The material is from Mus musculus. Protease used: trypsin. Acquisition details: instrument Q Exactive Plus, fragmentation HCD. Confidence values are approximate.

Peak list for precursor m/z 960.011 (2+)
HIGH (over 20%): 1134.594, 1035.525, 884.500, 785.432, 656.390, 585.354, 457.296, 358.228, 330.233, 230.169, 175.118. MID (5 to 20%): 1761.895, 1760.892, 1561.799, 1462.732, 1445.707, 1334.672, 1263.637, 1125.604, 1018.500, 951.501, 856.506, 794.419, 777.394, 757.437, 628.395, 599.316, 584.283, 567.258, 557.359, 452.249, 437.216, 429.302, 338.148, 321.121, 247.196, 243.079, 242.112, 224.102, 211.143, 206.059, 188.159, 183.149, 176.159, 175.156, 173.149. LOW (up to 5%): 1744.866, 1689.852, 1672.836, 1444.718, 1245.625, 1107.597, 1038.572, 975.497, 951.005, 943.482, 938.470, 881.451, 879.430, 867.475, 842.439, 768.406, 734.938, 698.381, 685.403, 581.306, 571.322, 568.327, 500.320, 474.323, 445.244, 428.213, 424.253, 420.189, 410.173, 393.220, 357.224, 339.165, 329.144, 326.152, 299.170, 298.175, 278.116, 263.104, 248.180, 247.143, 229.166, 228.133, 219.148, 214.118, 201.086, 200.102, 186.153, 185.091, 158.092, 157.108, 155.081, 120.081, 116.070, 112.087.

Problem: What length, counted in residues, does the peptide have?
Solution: Number of residues: 15.

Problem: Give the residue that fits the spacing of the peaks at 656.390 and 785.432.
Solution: Spacing 129.042 -> glutamate (E), residue mass 129.043.

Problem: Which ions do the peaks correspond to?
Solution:
- y1, 175.118
- y2, 338.148
- y3, 437.216
- y4, 584.283
- y6, 794.419
- y7, 881.451
- y8, 938.470
- y9, 1035.525
- y10, 1134.594
- y11, 1263.637
- y12, 1334.672
- y13, 1462.732
- y14, 1561.799
- b1, 358.228
- b2, 457.296
- b3, 585.354
- b4, 656.390
- b5, 785.432
- b6, 884.500
- b8, 1038.572
- b9, 1125.604
- y1-H2O, 157.108
- y1-NH3, 158.092
- y2-NH3, 321.121
- y3-NH3, 420.189
- y4-NH3, 567.258
- y6-NH3, 777.394
- y9-NH3, 1018.500
- y11-H2O, 1245.625
- y13-H2O, 1444.718
- y13-NH3, 1445.707
- b3-NH3, 568.327
- b5-NH3, 768.406
- b6-NH3, 867.475
- b9-H2O, 1107.597
- a1, 330.233
- a2, 429.302
- a3, 557.359
- a4, 628.395
- a5, 757.437
- a6, 856.506
- precursor-H2O²⁺, 951.005
- precursor-NH3²⁺, 951.501
- internal PG, 155.081
- internal PI-CO, 183.149
- internal SP, 185.091
- internal QA, 200.102
- internal AE, 201.086
- internal PI, 211.143
- internal FV-CO, 219.148
- internal PGS-H2O, 224.102
- internal VQ, 228.133
- internal PGS, 242.112
- internal FV, 247.143
- internal VM(diox), 263.104
- internal SPI, 298.175
- internal VQA, 299.170
- internal QAE, 329.144
- internal PGSP, 339.165
- internal FVM(diox), 410.173
- internal VQAE, 428.213
- internal SPIF, 445.244
- internal PGSPI, 452.249
- internal PGSPIF, 599.316
- imm. R-NH3, 112.087
- imm. F, 120.081
- tag ion, 230.169

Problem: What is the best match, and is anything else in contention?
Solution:
* (tmt)-QVQAEVPGSPIFVM(diox)R [0.90]

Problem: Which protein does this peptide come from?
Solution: Acetyl-CoA carboxylase 1 (Acaca, Q5SWU9), residues 335 to 349.